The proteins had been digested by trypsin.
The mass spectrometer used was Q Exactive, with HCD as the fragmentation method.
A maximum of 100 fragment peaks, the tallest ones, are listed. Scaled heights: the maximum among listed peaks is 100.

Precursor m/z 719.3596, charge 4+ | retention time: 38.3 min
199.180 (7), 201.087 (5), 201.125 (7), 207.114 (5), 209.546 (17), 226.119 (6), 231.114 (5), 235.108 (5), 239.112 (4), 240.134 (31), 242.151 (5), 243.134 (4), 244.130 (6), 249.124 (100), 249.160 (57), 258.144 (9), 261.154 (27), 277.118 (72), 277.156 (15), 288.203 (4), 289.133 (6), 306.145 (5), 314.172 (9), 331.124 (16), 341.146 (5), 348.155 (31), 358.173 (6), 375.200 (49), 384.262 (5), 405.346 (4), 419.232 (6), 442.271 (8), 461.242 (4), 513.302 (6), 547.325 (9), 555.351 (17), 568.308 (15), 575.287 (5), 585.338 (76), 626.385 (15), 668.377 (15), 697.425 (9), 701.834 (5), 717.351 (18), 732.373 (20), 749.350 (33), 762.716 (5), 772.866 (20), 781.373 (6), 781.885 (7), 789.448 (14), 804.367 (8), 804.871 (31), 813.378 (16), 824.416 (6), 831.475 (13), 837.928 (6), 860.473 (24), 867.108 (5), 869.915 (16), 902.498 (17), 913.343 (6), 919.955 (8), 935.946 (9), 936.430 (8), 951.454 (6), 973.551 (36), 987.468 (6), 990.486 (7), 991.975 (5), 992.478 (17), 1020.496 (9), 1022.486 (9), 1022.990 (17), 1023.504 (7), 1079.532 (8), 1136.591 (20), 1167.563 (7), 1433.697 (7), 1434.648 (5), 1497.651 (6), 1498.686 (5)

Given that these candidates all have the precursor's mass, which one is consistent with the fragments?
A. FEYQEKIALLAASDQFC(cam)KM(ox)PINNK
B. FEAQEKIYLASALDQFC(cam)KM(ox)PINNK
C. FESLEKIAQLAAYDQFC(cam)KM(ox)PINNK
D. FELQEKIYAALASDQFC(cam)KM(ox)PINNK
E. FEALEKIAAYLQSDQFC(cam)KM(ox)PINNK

E - FEALEKIAAYLQSDQFC(cam)KM(ox)PINNK. The number of matched b and y ions is 9 for A, 9 for B, 8 for C, 9 for D and 19 for E.

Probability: 99%
Assignments: 201.087: internal EA, 207.114: internal AY-CO, 235.108: internal AY, 240.134: internal EK-H2O, 242.151: internal LQ, 243.134: internal LE, 244.130: y2-NH3, 249.124: a2, 249.160: internal YL-CO, 258.144: internal EK, 261.154: y2, 277.118: b2, 277.156: internal YL, 289.133: internal C(cam)K, 306.145: internal AAY, 314.172: internal EAL, 331.124: internal QSD, 348.155: b3, 358.173: y3-NH3, 375.200: y3, 384.262: internal KIAA, 419.232: internal IAAY, 461.242: b4, 568.308: y5-NH3, 585.338: y5, 668.377: y6-CH4SO, 717.351: y12-CH4SO^2, 732.373: y6, 749.350: y12^2, 781.373: y13-CH4SO^2, 781.885: b14-NH3^2, 804.367: y13-H2O^2, 804.871: y13-NH3^2, 813.378: y13^2, 831.475: b7, 860.473: y7, 869.915: y14^2, 902.498: b8, 951.454: y15^2, 973.551: b9, 990.486: y17-CH4SO^2, 1020.496: y8, 1022.486: y17^2, 1022.990: y17^2 iso1, 1136.591: b10, 1167.563: y9